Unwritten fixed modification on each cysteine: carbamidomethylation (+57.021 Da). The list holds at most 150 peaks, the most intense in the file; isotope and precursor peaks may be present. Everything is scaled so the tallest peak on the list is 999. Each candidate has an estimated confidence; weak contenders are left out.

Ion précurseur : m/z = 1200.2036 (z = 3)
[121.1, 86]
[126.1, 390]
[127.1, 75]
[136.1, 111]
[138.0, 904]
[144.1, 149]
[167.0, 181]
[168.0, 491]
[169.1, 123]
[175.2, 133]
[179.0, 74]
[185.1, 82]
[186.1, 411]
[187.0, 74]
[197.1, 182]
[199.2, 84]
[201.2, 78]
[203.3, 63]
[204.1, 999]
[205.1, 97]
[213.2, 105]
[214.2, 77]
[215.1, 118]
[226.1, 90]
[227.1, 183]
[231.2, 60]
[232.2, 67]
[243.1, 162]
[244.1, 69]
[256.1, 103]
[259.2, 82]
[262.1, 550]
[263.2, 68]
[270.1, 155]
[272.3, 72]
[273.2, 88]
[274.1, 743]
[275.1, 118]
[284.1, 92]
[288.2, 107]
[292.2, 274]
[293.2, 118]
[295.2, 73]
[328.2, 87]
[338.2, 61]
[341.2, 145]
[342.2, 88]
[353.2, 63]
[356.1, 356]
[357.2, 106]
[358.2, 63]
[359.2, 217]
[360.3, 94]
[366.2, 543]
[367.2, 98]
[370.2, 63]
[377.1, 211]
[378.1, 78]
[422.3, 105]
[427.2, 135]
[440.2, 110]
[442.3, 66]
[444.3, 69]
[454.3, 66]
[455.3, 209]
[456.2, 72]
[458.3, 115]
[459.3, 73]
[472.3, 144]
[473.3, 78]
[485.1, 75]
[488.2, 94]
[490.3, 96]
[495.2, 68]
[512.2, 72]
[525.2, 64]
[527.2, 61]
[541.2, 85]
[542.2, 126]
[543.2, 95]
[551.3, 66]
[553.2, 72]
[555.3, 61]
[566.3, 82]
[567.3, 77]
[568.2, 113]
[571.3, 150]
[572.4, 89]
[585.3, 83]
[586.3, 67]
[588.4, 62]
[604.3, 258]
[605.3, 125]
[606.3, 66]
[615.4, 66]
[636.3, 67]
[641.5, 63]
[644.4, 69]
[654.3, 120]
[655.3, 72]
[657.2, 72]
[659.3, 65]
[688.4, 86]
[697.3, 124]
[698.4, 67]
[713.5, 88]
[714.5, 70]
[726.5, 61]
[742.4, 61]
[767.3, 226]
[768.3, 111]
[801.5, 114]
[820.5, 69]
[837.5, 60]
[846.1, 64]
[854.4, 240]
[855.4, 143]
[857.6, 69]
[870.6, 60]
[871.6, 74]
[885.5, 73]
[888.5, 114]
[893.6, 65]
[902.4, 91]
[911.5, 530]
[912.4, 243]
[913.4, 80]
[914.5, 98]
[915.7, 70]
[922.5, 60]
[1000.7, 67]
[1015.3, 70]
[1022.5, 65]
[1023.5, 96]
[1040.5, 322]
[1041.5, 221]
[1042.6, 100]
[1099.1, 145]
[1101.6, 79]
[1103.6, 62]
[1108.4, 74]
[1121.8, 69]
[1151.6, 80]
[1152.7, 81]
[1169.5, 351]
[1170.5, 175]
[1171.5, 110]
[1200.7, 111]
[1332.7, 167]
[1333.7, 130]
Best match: ISSLAVTFS(ph)PQTEEPEEVLEYEEGSYNLDSR
Probability correct: 0.75
Runners-up: ISSLAVTFSPQT(ph)EEPEEVLEYEEGSYNLDSR, 0.10; ISSLAVT(ph)FSPQTEEPEEVLEYEEGSYNLDSR, 0.10
The fragments leave the site open.
Precursor neutral mass: 3597.589 Da
Ion assignments, assuming the first: 175.2 is y1, 262.1 is y2, 377.1 is y3, 490.3 is y4, 604.3 is y5, 767.3 is y6, 854.4 is y7, 911.5 is y8, 1040.5 is y9, 1169.5 is y10, 585.3 is y10++, 1332.7 is y11, 902.4 is y15++, 201.2 is b2, 288.2 is b3, 472.3 is b5, 571.3 is b6, 1022.5 is y9-H2O, 270.1 is b3-H2O, 454.3 is b5-H2O, 654.3 is b7-H2O, 801.5 is b8-H2O, 888.5 is b9-H3PO4, 914.5 is b17-H3PO4++, 136.1 is imm Y, 378.1 is y3 iso1, 605.3 is y5 iso1, 768.3 is y6 iso1, 855.4 is y7 iso1, 912.4 is y8 iso1, 1041.5 is y9 iso1, 1170.5 is y10 iso1, 1333.7 is y11 iso1

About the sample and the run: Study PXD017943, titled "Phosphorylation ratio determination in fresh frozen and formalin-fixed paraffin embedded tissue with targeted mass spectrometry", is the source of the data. Organism: Homo sapiens. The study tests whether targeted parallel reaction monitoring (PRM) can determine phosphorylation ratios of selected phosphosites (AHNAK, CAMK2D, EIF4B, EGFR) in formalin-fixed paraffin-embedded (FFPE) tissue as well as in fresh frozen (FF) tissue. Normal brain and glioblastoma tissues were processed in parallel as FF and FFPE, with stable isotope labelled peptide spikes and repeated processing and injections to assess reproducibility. Experimental condition: material: fresh frozen brain tissue; clinical group: normal brain. The data come from Orbitrap Fusion Lumos. Fragment tolerance: 0.5 m/z.